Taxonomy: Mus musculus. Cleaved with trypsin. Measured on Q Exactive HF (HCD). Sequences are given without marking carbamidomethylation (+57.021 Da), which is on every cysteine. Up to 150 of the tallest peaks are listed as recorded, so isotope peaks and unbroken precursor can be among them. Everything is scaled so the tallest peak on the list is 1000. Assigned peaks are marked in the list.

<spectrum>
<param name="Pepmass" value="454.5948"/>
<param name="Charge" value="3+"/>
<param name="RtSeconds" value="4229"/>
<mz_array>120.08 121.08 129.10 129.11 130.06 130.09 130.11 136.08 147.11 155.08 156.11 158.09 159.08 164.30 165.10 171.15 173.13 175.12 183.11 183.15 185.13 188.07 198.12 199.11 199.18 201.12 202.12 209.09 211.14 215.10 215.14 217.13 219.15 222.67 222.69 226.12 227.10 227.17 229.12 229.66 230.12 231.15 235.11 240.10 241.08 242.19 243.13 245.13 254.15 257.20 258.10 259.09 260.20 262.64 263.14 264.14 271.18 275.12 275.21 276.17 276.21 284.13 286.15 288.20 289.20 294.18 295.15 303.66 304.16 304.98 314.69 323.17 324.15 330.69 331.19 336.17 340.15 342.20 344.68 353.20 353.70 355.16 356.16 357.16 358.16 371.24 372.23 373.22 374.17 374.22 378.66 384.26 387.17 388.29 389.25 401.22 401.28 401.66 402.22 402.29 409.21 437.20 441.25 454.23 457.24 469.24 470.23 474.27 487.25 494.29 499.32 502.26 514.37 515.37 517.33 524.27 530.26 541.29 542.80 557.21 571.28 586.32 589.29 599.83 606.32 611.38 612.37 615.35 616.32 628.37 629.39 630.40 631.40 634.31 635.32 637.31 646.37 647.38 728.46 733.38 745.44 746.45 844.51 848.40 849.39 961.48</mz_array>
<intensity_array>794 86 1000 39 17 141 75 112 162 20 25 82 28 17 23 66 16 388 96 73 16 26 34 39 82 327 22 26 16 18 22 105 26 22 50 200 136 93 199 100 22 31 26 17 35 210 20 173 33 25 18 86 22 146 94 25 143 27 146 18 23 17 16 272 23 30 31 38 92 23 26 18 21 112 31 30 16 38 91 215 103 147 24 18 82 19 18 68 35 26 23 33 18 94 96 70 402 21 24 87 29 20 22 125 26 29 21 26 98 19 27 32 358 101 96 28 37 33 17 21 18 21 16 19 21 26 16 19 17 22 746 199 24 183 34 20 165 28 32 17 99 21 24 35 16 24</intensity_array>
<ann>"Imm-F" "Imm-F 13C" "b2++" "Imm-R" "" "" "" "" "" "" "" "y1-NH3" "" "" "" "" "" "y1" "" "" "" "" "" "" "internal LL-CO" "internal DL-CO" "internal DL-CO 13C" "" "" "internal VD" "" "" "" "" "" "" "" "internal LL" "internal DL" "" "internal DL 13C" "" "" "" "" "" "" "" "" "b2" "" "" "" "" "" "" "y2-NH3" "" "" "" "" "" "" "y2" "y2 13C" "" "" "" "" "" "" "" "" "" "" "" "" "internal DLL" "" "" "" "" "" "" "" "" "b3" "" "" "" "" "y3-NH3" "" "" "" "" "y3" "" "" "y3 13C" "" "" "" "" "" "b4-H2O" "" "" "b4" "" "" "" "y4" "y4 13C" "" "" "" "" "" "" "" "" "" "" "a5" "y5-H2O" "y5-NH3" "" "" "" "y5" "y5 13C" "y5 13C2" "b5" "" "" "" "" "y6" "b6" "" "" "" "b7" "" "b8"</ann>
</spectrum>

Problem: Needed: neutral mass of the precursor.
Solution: Taking the proton mass 1.00728 off the m/z and then multiplying by 3 gives 1360.763 Da.

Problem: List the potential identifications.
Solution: KKDDFVDLLLR, 99%
Likely interfering peptide: LKFPEPQEVVEELKK (4+, m/z 454.01): 147.11 -> y1, 242.19 -> b2, 275.21 -> y2, 388.29 -> y3, 389.25 -> b3, 517.33 -> y4, 615.35 -> b5, 646.37 -> y5, 745.44 -> y6, 844.51 -> y7